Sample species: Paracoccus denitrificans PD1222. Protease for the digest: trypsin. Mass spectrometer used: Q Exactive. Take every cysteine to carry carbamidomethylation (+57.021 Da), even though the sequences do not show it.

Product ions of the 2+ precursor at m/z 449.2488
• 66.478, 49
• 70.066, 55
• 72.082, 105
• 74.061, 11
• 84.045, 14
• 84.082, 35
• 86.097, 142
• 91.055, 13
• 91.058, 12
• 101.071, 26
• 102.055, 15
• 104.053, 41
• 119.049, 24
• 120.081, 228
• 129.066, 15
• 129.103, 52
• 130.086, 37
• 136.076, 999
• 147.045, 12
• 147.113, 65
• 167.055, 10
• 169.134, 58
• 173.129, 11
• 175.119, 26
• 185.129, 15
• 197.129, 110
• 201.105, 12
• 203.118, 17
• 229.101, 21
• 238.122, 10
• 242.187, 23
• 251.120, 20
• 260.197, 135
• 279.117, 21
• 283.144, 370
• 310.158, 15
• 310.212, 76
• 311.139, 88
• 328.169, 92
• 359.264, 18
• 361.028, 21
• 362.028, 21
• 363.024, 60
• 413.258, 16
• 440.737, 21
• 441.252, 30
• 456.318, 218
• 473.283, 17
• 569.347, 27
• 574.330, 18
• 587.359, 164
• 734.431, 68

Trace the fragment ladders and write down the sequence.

The precursor appears at m/z 449.2488 with charge 2+; its neutral mass is 896.483 Da.

y series, C-terminal end first, starting from the mass of water plus a proton (19.018):
y1 147.113: +128.095 = K
y2 260.197: +113.084 = L/I
y3 359.264: +99.067 = V
y4 456.318: +97.054 = P
y5 587.359: +131.041 = M
y6 734.431: +147.072 = F
Between the last y ion and the whole peptide (MH+): 163.06 = Y

The peptide matched here is YFMPVLK; its mass is calculated as 896.483 Da. The masses do not tell L from I, so that choice is not read from the ladders.

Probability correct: 0.99
Ions assigned: [(136.076, "immonium Y"), (283.144, "a(2)+"), (120.081, "immonium F"), (456.318, "y(4)+"), (587.359, "y(5)+"), (86.097, "immonium L/I"), (260.197, "y(2)+"), (197.129, "PV internal"), (72.082, "immonium V"), (328.169, "MPV internal"), (311.139, "b(2)+"), (310.212, "PVL internal"), (734.431, "y(6)+"), (147.113, "y(1)+"), (169.134, "PV-CO internal"), (70.066, "immonium P"), (129.103, "y(1)-H2O+"), (104.053, "immonium M"), (130.086, "y(1)-NH3+"), (84.082, "immonium K-NH3"), (441.252, "MPVL internal"), (242.187, "y(2)-H2O+"), (279.117, "FM internal"), (229.101, "MP internal"), (440.737, "precursor-NH3++"), (251.120, "FM-CO internal"), (359.264, "y(3)+"), (201.105, "MP-CO internal")]